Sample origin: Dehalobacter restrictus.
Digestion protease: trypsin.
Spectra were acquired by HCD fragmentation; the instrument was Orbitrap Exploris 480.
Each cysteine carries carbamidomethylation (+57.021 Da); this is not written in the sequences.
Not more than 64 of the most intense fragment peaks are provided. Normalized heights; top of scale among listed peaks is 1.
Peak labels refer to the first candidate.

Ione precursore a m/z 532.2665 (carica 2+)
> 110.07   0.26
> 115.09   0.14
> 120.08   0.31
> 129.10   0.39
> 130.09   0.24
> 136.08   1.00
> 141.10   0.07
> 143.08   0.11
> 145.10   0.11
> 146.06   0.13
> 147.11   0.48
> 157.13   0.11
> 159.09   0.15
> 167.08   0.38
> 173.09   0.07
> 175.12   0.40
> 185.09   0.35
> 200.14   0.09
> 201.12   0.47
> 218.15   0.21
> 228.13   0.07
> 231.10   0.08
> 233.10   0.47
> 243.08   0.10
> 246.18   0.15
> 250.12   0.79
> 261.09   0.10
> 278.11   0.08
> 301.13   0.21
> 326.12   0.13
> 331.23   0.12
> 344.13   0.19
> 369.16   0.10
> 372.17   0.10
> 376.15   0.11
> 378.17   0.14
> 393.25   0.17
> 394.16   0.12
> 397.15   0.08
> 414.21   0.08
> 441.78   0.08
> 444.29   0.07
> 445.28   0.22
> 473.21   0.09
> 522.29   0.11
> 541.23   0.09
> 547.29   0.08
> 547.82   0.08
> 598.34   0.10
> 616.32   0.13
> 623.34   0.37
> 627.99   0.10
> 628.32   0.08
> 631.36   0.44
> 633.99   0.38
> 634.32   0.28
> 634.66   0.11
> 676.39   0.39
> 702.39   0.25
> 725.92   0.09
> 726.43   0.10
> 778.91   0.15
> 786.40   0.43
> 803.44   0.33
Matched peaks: 147.11 (y1), 233.10 (a2), 201.12 (y2-NH3), 631.36 (y5), 129.10 (y1-H2O), 803.44 (y7), 702.39 (y6), 130.09 (y1-NH3), 445.28 (y4), 218.15 (y2), 344.13 (b3-H2O), 159.09 (immonium W), 331.23 (y3), 243.08 (b2-H2O), 372.17 (AWN internal), 261.09 (b2), 200.14 (y2-H2O), 473.21 (TAWN internal), 414.21 (WNI internal)
Putative IDs:
* EMTAWNIAK - confident
Molecular formula: C47H74N12O14S | Calculated mass: 1062.5168 Da | Protein match: Precorrin-2 C(20)-methyltransferase (cobI, A0A857DKG3) | Residues: 41-49